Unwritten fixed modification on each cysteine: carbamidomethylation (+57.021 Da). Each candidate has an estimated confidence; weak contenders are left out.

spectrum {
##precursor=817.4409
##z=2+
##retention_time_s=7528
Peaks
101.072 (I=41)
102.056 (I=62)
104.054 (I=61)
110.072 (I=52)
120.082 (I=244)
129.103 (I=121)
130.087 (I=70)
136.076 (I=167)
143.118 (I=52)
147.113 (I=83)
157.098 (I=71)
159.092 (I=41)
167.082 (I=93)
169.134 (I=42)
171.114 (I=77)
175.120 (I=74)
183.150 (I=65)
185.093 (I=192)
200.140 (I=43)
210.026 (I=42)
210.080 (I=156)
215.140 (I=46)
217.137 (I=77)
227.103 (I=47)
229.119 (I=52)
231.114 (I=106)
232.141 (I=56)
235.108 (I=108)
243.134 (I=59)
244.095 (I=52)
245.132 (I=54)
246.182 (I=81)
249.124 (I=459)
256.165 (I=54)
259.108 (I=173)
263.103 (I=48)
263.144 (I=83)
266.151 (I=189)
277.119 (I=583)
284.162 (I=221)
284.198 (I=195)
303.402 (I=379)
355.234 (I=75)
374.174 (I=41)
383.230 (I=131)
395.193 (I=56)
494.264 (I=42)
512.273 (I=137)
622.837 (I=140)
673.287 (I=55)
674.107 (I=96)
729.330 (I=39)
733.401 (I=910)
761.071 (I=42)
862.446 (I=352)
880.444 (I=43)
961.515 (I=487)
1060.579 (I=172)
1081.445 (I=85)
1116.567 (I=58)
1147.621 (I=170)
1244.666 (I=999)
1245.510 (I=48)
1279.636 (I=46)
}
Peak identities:
175.120 y1
232.141 y2
733.401 y7
862.446 y8
961.515 y9
1060.579 y10
1147.621 y11
1244.666 y12
622.837 y12++
277.119 b2
259.108 b2-H2O
102.056 a1
249.124 a2
143.118 int(GI-CO)
157.098 int(PS-CO)
167.082 int(PS-H2O)
171.114 int(GI)
185.093 int(PS)
227.103 int(EP)
229.119 int(VE)
235.108 int(SF)
266.151 int(PSV-H2O)
284.162 int(PSV)
383.230 int(PSVV)
512.273 int(PSVVE)
120.082 imm. F
Suggested sequence: EFIPSVVEPSFGIGR [0.99]
Calculated monoisotopic mass: 1632.8512 Da
Precursor mass error: +9.8 ppm
Share of listed intensity explained: 68%
Backbone bonds with an ion: 9 of 14
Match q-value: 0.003
Protein match: Glycine--tRNA ligase (GlyRS, Q9VUK8)
Location: 602-616
Species: Drosophila melanogaster
Neutral mass: 1632.867 Da
Residues whose order the peaks leave open: E1-F2, P9-I13

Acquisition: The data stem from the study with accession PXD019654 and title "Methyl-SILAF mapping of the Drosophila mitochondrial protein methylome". The sample derives from Drosophila melanogaster. The digestion used trypsin. Fragmentation technique: HCD.